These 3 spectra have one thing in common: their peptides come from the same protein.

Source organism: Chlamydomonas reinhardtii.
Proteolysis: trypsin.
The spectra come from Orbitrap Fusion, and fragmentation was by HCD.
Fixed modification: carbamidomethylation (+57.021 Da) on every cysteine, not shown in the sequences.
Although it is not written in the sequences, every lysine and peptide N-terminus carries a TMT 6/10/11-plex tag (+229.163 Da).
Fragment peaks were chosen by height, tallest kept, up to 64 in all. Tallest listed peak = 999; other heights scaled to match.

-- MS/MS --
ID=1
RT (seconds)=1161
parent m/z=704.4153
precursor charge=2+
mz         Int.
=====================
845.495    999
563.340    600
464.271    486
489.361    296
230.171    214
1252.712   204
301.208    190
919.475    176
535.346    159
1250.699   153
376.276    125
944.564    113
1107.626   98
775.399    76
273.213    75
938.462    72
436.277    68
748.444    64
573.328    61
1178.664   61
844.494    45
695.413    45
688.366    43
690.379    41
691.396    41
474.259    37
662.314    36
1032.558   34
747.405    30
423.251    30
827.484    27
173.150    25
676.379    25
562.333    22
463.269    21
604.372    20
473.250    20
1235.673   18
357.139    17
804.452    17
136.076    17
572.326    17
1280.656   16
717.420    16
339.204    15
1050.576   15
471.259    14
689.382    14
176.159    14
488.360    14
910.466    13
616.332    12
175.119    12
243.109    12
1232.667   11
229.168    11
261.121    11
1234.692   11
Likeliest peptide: AYVPGSDLK - 0.99
Labelled peaks: 136.076 [Y immonium] | 230.171 [intact tag] | 273.213 [a(1)] | 301.208 [b(1)] | 357.139 [internal PGSD] | 376.276 [y(1)] | 423.251 [y(6)++] | 436.277 [a(2)] | 464.271 [b(2)] | 489.361 [y(2)] | 535.346 [a(3)] | 563.340 [b(3)] | 695.413 [parent-H2O++] | 717.420 [b(5)] | 748.444 [y(5)] | 804.452 [b(6)] | 827.484 [y(6)-H2O] | 845.495 [y(6)] | 919.475 [b(7)] | 944.564 [y(7)] | 1032.558 [b(8)] | 1107.626 [y(8)]

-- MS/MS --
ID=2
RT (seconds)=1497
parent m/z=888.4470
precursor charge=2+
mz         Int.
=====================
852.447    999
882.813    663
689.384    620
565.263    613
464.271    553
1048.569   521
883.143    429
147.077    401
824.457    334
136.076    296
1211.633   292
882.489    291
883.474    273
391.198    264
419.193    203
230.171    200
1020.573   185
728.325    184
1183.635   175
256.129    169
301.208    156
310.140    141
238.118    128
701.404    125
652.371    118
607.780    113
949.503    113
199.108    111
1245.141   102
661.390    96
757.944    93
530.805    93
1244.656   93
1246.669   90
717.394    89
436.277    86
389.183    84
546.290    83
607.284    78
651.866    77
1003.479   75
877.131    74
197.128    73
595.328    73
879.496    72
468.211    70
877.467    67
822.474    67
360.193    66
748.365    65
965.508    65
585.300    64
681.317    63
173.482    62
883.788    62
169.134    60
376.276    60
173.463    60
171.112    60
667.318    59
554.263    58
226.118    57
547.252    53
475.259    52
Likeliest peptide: AYPQYPVYPTGYQ - 0.99
Labelled peaks: 136.076 [Y immonium] | 147.077 [y(1)] | 169.134 [internal PV-CO] | 171.112 [internal PT-CO] | 197.128 [internal PV] | 199.108 [internal PT] | 226.118 [internal PQ] | 230.171 [intact tag] | 238.118 [internal PTG-H2O] | 256.129 [internal PTG] | 301.208 [b(1)] | 310.140 [y(2)] | 360.193 [internal YPV] | 389.183 [internal YPQ] | 419.193 [internal YPTG] | 436.277 [a(2)] | 464.271 [b(2)] | 468.211 [y(4)] | 547.252 [y(5)-H2O] | 565.263 [y(5)] | 585.300 [internal PQYPV] | 661.390 [a(4)] | 689.384 [b(4)] | 728.325 [y(6)] | 748.365 [internal PQYPVY] | 824.457 [a(5)] | 852.447 [b(5)] | 949.503 [b(6)] | 1020.573 [a(7)] | 1048.569 [b(7)] | 1183.635 [a(8)] | 1211.633 [b(8)]

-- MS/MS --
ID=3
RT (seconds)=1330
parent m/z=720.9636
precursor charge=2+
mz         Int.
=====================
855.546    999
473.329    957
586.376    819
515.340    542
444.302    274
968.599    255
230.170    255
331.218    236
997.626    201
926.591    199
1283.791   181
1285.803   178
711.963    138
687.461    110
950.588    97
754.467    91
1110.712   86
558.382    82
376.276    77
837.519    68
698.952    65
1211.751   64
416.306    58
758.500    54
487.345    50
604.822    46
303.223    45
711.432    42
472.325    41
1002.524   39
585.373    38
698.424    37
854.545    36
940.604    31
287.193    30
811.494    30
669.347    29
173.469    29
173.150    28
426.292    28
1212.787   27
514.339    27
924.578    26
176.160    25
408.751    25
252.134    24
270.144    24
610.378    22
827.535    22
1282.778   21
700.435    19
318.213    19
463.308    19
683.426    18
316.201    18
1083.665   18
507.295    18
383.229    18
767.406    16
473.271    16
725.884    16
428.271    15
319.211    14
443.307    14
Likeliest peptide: TIAAPATLPK - 0.99
Labelled peaks: 230.170 [intact tag] | 252.134 [internal PAT-H2O] | 270.144 [internal PAT] | 303.223 [a(1)] | 331.218 [b(1)] | 376.276 [y(1)] | 383.229 [internal PATL] | 416.306 [a(2)] | 426.292 [b(2)-H2O] | 444.302 [b(2)] | 473.329 [y(2)] | 487.345 [a(3)] | 515.340 [b(3)] | 558.382 [a(4)] | 586.376 [b(4)] | 683.426 [b(5)] | 687.461 [y(4)] | 711.963 [parent-H2O++] | 754.467 [b(6)] | 758.500 [y(5)] | 855.546 [y(6)] | 926.591 [y(7)] | 940.604 [a(8)] | 950.588 [b(8)-H2O] | 968.599 [b(8)] | 997.626 [y(8)] | 1110.712 [y(9)]

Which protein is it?
Kringle domain-containing protein (CHLRE_05g240900v5, A0A2K3DT71).

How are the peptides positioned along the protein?
TIAAPATLPK (387-396), AYVPGSDLK (518-526), AYPQYPVYPTGYQ (1198-1210).

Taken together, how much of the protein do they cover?
Covered: 32 of 1210 residues = 3%.